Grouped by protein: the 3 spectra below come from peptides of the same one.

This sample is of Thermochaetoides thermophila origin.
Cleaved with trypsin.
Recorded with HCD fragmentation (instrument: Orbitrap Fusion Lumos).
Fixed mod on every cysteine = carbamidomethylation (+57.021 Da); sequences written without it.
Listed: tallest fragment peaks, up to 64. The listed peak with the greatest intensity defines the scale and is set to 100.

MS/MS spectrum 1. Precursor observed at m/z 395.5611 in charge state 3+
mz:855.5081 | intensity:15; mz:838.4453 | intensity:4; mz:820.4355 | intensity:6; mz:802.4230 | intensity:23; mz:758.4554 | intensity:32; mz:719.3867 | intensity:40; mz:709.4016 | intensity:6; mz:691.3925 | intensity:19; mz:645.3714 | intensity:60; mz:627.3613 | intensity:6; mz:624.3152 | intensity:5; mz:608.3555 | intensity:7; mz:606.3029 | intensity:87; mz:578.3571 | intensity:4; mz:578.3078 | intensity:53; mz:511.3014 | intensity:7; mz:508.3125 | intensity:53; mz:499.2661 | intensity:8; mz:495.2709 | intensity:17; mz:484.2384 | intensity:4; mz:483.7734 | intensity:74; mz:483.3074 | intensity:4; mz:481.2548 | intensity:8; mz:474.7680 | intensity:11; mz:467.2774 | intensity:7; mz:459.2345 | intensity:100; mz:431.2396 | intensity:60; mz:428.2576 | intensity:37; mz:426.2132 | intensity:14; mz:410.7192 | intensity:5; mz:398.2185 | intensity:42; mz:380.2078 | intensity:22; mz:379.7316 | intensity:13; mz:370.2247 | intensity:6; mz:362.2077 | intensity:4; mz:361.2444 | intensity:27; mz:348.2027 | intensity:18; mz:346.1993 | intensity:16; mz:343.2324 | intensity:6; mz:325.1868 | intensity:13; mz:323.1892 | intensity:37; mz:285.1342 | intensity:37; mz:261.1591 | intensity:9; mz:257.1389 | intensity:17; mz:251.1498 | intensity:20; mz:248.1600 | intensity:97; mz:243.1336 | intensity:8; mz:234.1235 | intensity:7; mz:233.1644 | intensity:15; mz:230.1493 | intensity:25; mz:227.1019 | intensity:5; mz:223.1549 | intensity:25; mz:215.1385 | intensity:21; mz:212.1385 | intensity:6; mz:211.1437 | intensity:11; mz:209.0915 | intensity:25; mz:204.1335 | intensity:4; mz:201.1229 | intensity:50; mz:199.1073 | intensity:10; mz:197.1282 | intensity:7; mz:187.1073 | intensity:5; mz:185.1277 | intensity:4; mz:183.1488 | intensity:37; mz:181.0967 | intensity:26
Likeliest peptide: SIEPLHFITK (near certain)
Peak assignments: {"201.1229": "b(2)", "230.1493": "y(2)-H2O", "248.1600": "y(2)", "323.1892": "y(5)²⁺", "343.2324": "y(3)-H2O", "348.2027": "internal-PLH", "361.2444": "y(3)", "362.2077": "internal-FIT", "379.7316": "y(6)²⁺", "398.2185": "internal-LHF", "428.2576": "y(7)²⁺", "483.7734": "y(8)-H2O²⁺", "495.2709": "internal-PLHF", "499.2661": "internal-HFIT", "508.3125": "y(4)", "511.3014": "internal-LHFI", "608.3555": "internal-PLHFI", "627.3613": "y(5)-H2O", "645.3714": "y(5)", "709.4016": "internal-PLHFIT", "758.4554": "y(6)", "855.5081": "y(7)"}

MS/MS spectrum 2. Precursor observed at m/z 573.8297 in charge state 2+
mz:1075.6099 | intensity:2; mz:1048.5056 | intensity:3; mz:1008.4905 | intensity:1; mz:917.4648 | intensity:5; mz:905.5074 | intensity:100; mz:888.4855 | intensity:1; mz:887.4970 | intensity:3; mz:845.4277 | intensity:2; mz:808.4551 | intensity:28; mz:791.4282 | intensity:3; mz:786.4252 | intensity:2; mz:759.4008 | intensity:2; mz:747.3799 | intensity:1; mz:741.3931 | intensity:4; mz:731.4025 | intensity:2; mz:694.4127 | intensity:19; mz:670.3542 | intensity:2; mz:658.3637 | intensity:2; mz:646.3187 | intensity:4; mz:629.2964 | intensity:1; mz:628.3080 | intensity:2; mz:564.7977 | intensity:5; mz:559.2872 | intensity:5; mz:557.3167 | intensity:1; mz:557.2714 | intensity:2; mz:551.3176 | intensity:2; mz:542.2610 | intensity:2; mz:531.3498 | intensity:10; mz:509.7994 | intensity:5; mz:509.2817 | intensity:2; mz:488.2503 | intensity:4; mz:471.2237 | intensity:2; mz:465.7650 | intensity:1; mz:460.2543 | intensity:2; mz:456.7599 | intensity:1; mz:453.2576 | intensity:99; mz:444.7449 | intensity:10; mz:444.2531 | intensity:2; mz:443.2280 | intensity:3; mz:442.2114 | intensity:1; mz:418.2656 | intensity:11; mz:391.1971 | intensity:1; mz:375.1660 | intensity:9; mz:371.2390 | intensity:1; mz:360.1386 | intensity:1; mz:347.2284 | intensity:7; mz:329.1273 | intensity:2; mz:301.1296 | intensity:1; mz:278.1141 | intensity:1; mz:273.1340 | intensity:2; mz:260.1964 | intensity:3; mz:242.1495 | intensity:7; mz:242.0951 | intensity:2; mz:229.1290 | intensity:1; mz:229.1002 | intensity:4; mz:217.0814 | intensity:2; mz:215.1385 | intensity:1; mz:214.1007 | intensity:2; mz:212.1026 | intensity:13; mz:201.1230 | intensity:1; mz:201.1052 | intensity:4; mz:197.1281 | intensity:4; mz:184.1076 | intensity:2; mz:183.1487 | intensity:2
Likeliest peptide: AGLPNYLASLK (near certain)
Peak assignments: {"184.1076": "internal-PN-CO", "201.1230": "internal-SL", "212.1026": "internal-PN", "242.1495": "b(3)", "260.1964": "y(2)", "278.1141": "internal-NY", "347.2284": "y(3)", "375.1660": "internal-PNY", "391.1971": "internal-NYL", "418.2656": "y(4)", "444.2531": "y(8)-H2O²⁺", "444.7449": "y(8)-NH3²⁺", "453.2576": "y(8)²⁺", "488.2503": "internal-LPNY", "509.7994": "y(9)²⁺", "531.3498": "y(5)", "559.2872": "internal-PNYLA", "646.3187": "internal-PNYLAS", "694.4127": "y(6)", "791.4282": "y(7)-NH3", "808.4551": "y(7)", "887.4970": "y(8)-H2O", "888.4855": "y(8)-NH3", "905.5074": "y(8)", "1075.6099": "y(10)"}

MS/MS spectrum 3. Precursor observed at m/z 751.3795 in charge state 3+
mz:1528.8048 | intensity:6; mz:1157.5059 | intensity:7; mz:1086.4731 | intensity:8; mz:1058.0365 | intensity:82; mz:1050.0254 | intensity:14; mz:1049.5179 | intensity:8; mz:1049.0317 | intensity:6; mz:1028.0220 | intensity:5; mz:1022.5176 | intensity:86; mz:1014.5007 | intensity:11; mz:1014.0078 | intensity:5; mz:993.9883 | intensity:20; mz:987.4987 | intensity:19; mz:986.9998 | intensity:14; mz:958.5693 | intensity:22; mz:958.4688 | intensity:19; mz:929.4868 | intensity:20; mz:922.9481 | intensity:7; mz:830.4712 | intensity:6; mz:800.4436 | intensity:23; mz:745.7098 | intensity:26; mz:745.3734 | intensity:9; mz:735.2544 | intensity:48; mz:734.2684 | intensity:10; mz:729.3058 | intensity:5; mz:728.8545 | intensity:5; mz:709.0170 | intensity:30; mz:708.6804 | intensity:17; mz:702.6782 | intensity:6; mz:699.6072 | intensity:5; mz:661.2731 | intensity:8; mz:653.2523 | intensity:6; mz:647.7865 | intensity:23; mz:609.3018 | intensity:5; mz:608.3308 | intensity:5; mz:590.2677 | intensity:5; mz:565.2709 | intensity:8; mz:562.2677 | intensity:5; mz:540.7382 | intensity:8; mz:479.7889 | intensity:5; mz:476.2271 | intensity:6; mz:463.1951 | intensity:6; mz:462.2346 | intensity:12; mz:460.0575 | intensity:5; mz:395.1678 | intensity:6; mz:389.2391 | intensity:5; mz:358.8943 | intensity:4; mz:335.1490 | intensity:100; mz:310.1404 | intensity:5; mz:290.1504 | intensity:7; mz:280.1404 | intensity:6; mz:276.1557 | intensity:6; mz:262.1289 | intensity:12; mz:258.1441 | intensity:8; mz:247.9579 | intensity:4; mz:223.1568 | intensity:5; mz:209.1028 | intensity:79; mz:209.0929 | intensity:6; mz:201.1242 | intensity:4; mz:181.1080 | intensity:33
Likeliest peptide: HAADEEARAEVDVLNSRLEK (near certain)
Peak assignments: {"181.1080": "a(2)", "209.1028": "b(2)", "258.1441": "y(2)-H2O", "262.1289": "b(3)-H2O", "276.1557": "y(2)", "280.1404": "b(3)", "389.2391": "y(3)", "395.1678": "b(4)", "479.7889": "y(8)²⁺", "540.7382": "b(10)²⁺", "590.2677": "b(11)²⁺", "647.7865": "b(12)²⁺", "653.2523": "b(6)", "745.3734": "precursor-H2O³⁺", "745.7098": "precursor-NH3³⁺", "800.4436": "y(14)²⁺", "929.4868": "y(16)²⁺", "958.5693": "y(8)", "986.9998": "y(17)²⁺", "987.4987": "y(17)²⁺ iso1", "1014.0078": "y(18)-NH3²⁺", "1014.5007": "y(18)-NH3²⁺ iso1", "1022.5176": "y(18)²⁺", "1049.0317": "y(19)-H2O²⁺", "1049.5179": "y(19)-NH3²⁺", "1050.0254": "y(19)-NH3²⁺ iso1", "1058.0365": "y(19)²⁺"}

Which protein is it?
Exocyst complex protein EXO70 (CTHT_0034090, G0S641, Chaetomium thermophilum).

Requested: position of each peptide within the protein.
HAADEEARAEVDVLNSRLEK (10-29), AGLPNYLASLK (103-113), SIEPLHFITK (163-172).

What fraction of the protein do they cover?
6%, that is 41 of 648 residues.